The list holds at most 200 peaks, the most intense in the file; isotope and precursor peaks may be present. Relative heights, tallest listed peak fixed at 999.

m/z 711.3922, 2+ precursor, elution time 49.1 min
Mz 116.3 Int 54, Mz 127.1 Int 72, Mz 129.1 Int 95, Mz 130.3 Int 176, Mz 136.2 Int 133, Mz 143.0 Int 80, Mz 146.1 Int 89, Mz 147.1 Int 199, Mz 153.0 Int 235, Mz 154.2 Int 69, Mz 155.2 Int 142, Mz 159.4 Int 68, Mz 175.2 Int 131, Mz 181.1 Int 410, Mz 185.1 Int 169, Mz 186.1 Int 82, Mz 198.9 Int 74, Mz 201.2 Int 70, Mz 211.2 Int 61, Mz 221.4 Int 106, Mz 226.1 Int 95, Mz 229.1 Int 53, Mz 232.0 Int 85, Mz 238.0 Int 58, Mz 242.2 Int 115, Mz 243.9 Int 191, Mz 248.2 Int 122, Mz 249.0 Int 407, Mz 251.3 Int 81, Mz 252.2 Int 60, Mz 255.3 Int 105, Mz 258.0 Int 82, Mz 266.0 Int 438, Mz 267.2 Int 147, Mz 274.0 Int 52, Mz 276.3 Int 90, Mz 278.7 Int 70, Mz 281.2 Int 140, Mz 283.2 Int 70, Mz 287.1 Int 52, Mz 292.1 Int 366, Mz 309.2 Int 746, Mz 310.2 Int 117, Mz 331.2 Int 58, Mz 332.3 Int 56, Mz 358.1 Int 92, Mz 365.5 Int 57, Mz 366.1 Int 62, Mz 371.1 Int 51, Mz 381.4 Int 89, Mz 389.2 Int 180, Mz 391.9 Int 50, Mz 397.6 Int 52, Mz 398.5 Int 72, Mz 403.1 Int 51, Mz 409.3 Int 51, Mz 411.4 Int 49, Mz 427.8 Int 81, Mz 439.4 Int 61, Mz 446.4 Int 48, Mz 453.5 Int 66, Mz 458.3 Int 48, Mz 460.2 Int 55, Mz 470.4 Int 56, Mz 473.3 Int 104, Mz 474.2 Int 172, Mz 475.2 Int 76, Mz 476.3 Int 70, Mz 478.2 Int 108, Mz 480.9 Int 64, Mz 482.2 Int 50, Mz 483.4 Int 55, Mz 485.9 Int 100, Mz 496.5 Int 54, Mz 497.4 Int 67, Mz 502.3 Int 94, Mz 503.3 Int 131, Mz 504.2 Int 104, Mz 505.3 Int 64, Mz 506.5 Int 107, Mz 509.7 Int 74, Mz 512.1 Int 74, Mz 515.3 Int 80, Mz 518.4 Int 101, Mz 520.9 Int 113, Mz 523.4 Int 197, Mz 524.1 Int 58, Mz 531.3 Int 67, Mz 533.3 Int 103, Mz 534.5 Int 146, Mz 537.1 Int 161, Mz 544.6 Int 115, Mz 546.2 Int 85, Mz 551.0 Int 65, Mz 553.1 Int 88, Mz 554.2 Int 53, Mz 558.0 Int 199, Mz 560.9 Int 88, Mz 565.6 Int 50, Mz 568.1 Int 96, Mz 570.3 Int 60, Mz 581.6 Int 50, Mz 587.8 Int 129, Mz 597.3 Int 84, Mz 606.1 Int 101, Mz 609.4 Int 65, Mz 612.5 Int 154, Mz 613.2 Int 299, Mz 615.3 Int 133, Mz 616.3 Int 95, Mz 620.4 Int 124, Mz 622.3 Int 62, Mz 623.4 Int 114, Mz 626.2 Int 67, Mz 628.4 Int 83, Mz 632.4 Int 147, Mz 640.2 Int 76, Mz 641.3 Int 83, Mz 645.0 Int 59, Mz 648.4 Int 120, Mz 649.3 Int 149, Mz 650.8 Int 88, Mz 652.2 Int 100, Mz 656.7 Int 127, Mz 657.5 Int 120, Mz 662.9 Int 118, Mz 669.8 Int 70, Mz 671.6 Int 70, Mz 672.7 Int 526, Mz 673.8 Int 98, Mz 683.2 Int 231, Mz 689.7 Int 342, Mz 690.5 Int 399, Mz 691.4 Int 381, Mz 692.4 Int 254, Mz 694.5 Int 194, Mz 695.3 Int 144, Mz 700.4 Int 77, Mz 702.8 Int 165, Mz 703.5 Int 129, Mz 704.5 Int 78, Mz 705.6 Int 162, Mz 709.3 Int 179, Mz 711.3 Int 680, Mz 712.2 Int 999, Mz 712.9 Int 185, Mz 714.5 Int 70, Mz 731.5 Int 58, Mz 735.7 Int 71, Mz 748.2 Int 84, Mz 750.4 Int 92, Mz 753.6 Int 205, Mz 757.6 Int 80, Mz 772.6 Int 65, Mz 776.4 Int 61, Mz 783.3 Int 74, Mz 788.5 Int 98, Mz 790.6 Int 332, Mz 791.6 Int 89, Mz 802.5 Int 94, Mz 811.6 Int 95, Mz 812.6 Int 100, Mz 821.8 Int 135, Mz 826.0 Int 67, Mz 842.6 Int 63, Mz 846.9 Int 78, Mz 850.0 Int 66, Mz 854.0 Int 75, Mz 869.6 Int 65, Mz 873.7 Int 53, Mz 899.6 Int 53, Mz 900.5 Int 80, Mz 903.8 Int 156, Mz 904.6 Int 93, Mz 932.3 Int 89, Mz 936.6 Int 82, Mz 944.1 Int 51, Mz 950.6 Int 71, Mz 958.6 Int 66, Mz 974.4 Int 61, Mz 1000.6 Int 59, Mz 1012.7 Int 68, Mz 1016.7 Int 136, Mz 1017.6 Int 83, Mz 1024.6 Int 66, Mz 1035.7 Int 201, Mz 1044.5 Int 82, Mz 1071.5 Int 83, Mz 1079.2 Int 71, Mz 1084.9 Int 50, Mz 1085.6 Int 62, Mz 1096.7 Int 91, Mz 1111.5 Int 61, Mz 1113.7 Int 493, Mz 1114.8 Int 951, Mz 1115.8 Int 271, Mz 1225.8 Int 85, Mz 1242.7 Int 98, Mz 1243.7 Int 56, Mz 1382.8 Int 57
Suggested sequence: (carb)-HQPILVGTGSIEK
Reliability: 85%
Not ruled out: n/a
Calculated monoisotopic mass: 1420.7674 Da; Source protein: Protein translocase subunit SecA (secA, B7KUB4); Protein's organism: Methylorubrum extorquens; Measured neutral mass: 1420.770 Da
Identified fragments: 309.2 is b2+, 1113.7 is y11+, 181.1 is b1+, 691.4 is y7+, 292.1 is b2-NH3+, 790.6 is y8+, 153.0 is a1+, 147.1 is y1+, 389.2 is b3-NH3+ or y3+, 632.4 is b5+, 281.2 is a2+, 1016.7 is y10+, 615.3 is b5-NH3+, 533.3 is y5+, 788.5 is b7+, 129.1 is y1-H2O+, 502.3 is b4-NH3+, 1096.7 is y11-NH3+, 276.3 is y2+, 791.6 is y8+ iso1, 1017.6 is y10+ iso1, 515.3 is y5-H2O+, 476.3 is y4+, 714.5 is b6-NH3+, 731.5 is b6+, 458.3 is y4-H2O+

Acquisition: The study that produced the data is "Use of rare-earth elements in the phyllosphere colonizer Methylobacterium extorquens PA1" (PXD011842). Sample source (organism): Methylorubrum extorquens PA1. The protein sample was treated with trypsin for digestion. Which instrument and fragmentation? Orbitrap Fusion and HCD. Expect fragment mass errors of up to 0.5 m/z.